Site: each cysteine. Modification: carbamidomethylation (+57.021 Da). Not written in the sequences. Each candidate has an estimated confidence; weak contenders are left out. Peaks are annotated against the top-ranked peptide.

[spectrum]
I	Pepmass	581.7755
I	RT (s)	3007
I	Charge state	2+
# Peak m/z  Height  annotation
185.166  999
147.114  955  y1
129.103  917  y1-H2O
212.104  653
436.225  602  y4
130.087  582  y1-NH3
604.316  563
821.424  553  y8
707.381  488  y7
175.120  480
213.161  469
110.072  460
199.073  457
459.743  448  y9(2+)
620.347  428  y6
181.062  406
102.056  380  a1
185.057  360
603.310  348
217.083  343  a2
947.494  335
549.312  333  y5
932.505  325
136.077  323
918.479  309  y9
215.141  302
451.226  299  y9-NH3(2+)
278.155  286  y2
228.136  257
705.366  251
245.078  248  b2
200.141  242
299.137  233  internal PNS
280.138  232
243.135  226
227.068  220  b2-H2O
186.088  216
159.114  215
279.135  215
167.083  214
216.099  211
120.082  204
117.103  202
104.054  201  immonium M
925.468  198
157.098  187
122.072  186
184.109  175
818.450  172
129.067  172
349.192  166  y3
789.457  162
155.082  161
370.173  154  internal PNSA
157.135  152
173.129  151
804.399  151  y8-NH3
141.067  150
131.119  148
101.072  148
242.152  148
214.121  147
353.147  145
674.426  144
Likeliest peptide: EDPNSAISAMK
Confidence in the match: 99%
Other possibilities: -
Modified residues: none; Formula: C47H79N13O19S; Theoretical neutral mass: 1161.5336 Da; Precursor mass error: +2.5 ppm; Intensity explained: 41%; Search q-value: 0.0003; Protein match: Acetyl-CoA carboxylase (ACC1, A0A1D8PRR7); Protein positions: 2242-2252; Protein's organism: Candida albicans

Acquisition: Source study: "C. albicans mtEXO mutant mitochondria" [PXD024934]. The sample was prepared from Candida albicans. Experimental condition: material: isolated mitochondria; extract: FASP trypsin digest. Peptides were produced with trypsin as the protease. The mass spectrometer used was LTQ Orbitrap Elite, with HCD as the fragmentation method.